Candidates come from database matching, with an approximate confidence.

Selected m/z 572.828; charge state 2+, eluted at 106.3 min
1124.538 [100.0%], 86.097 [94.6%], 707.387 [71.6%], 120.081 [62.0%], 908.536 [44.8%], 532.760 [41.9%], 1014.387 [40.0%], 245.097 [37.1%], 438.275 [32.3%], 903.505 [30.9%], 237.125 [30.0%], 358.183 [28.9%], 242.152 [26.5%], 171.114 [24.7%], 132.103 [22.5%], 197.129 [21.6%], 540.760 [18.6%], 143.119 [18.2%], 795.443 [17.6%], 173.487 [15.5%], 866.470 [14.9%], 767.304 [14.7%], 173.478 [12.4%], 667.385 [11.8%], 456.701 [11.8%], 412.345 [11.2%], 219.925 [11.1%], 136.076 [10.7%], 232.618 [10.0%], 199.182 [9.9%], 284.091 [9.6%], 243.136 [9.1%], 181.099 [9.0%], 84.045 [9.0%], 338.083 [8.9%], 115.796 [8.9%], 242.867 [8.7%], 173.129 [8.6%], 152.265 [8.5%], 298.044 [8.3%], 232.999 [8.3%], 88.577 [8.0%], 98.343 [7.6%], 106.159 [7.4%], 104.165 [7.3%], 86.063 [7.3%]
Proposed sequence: GLAPVPM(+15.99)IIFA, probability 0.99
Modifications: oxidation on M7 | Formula: C55H89N11O13S | Calculated mass: 1143.6362 Da | Matched intensity: 54% | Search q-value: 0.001 | Protein match: Uroporphyrinogen decarboxylase (UROD, P06132) | Residues: 252-262 | Neutral mass: 1143.641 Da | Order taken from the database: G1-L2, P4-V5, P6-I8, F10-A11
What each peak is:
immonium L/I 86.097
immonium F 120.081
a2 143.119
b2 171.114
internal PV 197.129
y2 237.125
b3 242.152
internal PM(+15.99) 245.097
internal PM(+15.99)I 358.183
b5 438.275
internal PVPM(+15.99)II 667.385
y6 707.387
b8 795.443
y8 903.505
b9 908.536

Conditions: Sample species: Homo sapiens. Experimental condition: run type: fraction series; strain: SK-N-MC expressing HLA-A*02:01; material: cells; health: Ewing sarcoma; treatment: untreated; extract: HLA class I peptides (bb7.2 immunoprecipitation); fraction: 6. The peptides went into the measurement without being digested by a protease. Which instrument? Orbitrap Fusion.